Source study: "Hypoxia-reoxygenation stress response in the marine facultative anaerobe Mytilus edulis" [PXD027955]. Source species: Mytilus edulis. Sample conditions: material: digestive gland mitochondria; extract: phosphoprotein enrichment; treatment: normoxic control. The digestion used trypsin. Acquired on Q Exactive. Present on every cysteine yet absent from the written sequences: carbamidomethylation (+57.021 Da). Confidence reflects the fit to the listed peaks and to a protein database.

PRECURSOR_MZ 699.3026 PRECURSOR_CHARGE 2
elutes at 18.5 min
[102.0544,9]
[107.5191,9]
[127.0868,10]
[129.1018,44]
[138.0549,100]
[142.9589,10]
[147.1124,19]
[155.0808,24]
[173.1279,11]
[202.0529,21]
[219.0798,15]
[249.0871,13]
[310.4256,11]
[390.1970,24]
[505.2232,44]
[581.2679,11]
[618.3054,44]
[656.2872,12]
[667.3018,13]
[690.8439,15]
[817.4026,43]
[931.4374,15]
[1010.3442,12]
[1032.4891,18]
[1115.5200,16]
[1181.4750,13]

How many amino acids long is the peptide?
Residues: 12.

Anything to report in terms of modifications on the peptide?
Yes. Modification(s): oxidation on M2 and oxidation on M3.

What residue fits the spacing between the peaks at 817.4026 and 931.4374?
That is a gap of 114.0348, so it matches asparagine (N) (residue mass 114.0429).

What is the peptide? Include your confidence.
AM(+15.99)M(+15.99)TNAQLDNEK
Conf.: 99%

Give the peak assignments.
618.3054 → y_5
129.1018 → y_1-H2O
505.2232 → y_4
817.4026 → y_7
155.0808 → b_2-CH4SO
390.1970 → y_3
147.1124 → y_1
1032.4891 → y_9
931.4374 → y_8
219.0798 → b_2
667.3018 → precursor-CH4SO++
249.0871 → internal-M(+15.99)T
581.2679 → y_10-H2O++
102.0544 → Imm-E

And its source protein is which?
Leucine-rich repeat flightless-interacting protein 2 (MEDL_53540, A0A8S3U5X9), residues 117 to 128.

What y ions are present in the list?
y1, y3, y4, y5, y7, y8 and y9.

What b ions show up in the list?
b2.